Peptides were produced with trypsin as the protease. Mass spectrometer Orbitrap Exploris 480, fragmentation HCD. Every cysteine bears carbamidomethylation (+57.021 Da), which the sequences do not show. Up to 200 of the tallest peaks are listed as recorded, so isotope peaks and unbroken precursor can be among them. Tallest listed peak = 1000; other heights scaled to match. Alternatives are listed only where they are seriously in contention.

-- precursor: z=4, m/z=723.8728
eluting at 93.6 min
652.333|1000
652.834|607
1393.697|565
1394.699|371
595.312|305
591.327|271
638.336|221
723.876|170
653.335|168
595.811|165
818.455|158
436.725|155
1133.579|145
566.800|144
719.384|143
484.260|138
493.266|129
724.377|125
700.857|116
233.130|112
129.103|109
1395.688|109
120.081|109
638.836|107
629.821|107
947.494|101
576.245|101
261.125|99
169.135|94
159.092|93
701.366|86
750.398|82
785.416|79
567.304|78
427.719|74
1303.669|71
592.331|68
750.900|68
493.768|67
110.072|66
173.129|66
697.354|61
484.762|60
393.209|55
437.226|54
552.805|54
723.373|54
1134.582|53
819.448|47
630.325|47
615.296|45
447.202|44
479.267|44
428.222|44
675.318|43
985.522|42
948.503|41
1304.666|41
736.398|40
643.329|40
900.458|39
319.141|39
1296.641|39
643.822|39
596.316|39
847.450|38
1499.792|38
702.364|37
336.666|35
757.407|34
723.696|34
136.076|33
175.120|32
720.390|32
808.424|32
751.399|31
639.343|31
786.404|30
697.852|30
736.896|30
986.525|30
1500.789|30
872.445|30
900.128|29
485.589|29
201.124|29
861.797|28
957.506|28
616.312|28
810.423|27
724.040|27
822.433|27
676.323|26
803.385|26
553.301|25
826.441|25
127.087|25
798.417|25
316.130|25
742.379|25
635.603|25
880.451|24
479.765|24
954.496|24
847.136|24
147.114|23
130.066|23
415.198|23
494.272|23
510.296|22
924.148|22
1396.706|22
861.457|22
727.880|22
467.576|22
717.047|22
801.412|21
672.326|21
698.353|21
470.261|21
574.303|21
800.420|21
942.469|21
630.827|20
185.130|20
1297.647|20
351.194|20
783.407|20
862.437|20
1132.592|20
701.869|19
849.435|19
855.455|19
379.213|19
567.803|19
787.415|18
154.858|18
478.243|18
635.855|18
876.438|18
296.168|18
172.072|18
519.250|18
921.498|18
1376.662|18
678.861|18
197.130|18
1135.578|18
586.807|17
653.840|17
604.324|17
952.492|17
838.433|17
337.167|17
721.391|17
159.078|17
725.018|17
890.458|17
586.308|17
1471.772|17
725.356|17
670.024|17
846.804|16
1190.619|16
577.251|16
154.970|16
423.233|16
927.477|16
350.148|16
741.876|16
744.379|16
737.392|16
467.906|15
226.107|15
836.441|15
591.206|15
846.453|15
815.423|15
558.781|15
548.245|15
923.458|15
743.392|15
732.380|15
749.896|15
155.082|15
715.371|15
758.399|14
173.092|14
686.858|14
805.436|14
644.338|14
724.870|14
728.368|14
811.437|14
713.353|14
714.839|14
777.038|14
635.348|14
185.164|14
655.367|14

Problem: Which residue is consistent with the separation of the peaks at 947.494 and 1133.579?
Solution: Measured gap 186.085 versus residue mass 186.079: a match to tryptophan (W).

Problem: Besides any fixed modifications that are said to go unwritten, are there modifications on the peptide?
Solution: Nope.

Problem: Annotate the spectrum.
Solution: 175.120 is y_1 +R, 423.233 is y_3 +TF, 591.327 is y_5 +PA, 296.168 is y_5^2, 719.384 is y_6 +Q, 818.455 is y_7 +V, 947.494 is y_8 +E, 1133.579 is y_9 +W, 1296.641 is y_10 +Y, 1393.697 is y_11 +P, 697.354 is y_11^2, 478.243 is b_4, 615.296 is b_5 +H, 672.326 is b_6 +G, 336.666 is b_6^2, 785.416 is b_7 +I, 393.209 is b_7^2, 872.445 is b_8 +S, 436.725 is b_8^2, 985.522 is b_9 +L, 493.266 is b_9^2, 1132.592 is b_10 +F, 566.800 is b_10^2, 595.312 is b_11^2 +G, 1303.669 is b_12 +N, 652.333 is b_12^2, 700.857 is b_13^2 +P, 467.576 is b_13^3, 1499.792 is b_14 +V, 750.398 is b_14^2, 880.451 is b_16^2 +PY, 574.303 is y_5-NH3, 351.194 is y_6-H2O^2, 558.781 is y_9-NH3^2, 1376.662 is y_11-NH3, 786.404 is y_13-H2O^2, 427.719 is b_8-H2O^2, 484.260 is b_9-H2O^2, 586.308 is b_11-H2O^2, 586.807 is b_11-NH3^2, 643.329 is b_12-H2O^2, 643.822 is b_12-NH3^2, 741.876 is b_14-NH3^2, 723.876 is parent^4, 155.082 is int AT-H2O, 159.078 is int AS, 169.135 is int PV-CO, 172.072 is int GN, 173.092 is int AT, 173.129 is int IS-CO, 197.130 is int PV, 201.124 is int IS, 233.130 is int PY-CO, 261.125 is int PY, 316.130 is int WE, 319.141 is int FGN, 415.198 is int WEV, 447.202 is int PYW, 576.245 is int PYWE, 675.318 is int PYWEV, 110.072 is Imm-H, 120.081 is Imm-F, 136.076 is Imm-Y, 159.092 is Imm-W, 337.167 is b_6^2 isotope, 428.222 is b_8-H2O^2 isotope, 437.226 is b_8^2 isotope, 467.906 is b_13^3 isotope, 484.762 is b_9-H2O^2 isotope, 493.768 is b_9^2 isotope, 494.272 is b_9^2 2nd isotope, 567.304 is b_10^2 isotope, 567.803 is b_10^2 2nd isotope, 577.251 is int PYWE isotope, 592.331 is y_5 isotope, 595.811 is b_11^2 isotope, 596.316 is b_11^2 2nd isotope, 652.834 is b_12^2 isotope, 653.335 is b_12^2 2nd isotope, 653.840 is b_12^2 3rd isotope, 676.323 is int PYWEV isotope, 697.852 is y_11^2 isotope, 698.353 is y_11^2 2nd isotope, 720.390 is y_6 isotope, 721.391 is y_6 2nd isotope, 742.379 is b_14-NH3^2 isotope, 750.900 is b_14^2 isotope, 751.399 is b_14^2 2nd isotope, 948.503 is y_8 isotope, 986.525 is b_9 isotope, 1134.582 is y_9 isotope, 1135.578 is y_9 2nd isotope, 1297.647 is y_10 isotope, 1304.666 is b_12 isotope, 1394.699 is y_11 isotope, 1500.789 is b_14 isotope

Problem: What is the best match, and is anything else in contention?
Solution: RASYHGISLFGNPVPYWEVQPATFR
Match confidence: near certain, 99%

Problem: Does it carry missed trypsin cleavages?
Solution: The count is 1, after R1.

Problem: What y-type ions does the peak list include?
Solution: y1, y3, y5, y6, y7, y8, y9, y10 and y11.